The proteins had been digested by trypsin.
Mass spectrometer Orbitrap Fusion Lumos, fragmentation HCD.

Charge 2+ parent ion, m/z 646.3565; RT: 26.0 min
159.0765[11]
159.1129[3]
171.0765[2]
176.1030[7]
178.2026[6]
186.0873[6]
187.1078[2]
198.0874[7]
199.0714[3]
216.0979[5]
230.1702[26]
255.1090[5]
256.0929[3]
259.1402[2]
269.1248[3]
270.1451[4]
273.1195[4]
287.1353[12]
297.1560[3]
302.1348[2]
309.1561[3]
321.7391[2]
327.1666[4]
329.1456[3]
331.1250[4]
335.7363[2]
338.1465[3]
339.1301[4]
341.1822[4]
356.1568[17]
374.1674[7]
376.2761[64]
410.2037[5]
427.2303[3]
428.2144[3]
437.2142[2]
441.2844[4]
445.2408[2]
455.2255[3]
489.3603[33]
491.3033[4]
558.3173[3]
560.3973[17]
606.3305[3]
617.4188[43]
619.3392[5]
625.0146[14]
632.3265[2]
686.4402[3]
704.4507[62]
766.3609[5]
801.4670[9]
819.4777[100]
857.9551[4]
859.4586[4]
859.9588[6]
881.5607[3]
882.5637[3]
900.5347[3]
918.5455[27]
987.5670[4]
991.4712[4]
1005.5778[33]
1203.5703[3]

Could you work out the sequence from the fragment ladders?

The precursor has m/z 646.3565 and charge 2+, which gives a neutral mass of 1290.698 Da.

Starting from water plus a proton (19.018), the y series reads from the C-terminus:
y1 376.2761: +357.2583 = K(+229.16)
y2 489.3603: +113.0842 = L/I
y3 560.3973: +71.0370 = A
y4 617.4188: +57.0215 = G
y5 704.4507: +87.0319 = S
y6 819.4777: +115.0270 = D
y7 918.5455: +99.0678 = V
y8 1005.5778: +87.0323 = S
Interval from the last y ion to the full peptide (MH+): 286.13 = a gap that this step does not resolve

The b series goes from the N-terminus, and its starting value is a proton (1.007):
b2 159.0765: +158.0692 = a gap that may be A + S, or G + T (this step gives no order)
b3 287.1353: +128.0588 = Q
b4 374.1674: +87.0321 = S

Putting the steps together: [158.0692]QSVDSGALK[+229.1629]. This is not a full sequence. I and L are not distinguished.

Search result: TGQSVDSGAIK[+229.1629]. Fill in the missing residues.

TG accounts for the 158.0692 gap (calc. 158.069).
Whole peptide: calculated 1290.698 Da, measured 1290.698.

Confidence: confident, 99%
What each peak is: b2 159.0765, internal-SV-CO 159.1129, internal-GQ 186.0873, internal-SV 187.1078, internal-QS-H2O 198.0874, internal-QS 216.0979, intact tag 230.1702, internal-GQS-H2O 255.1090, a3 259.1402, b3-H2O 269.1248, internal-GQS 273.1195, b3 287.1353, internal-SVD 302.1348, internal-DSGA 331.1250, b4-H2O 356.1568, b4 374.1674, y1 376.2761, b5-H2O 455.2255, y2 489.3603, y9-H2O(2+) 558.3173, y3 560.3973, y4 617.4188, y5-H2O 686.4402, y5 704.4507, y6-H2O 801.4670, y6 819.4777, y7-H2O 900.5347, y7 918.5455, y8-H2O 987.5670, y8 1005.5778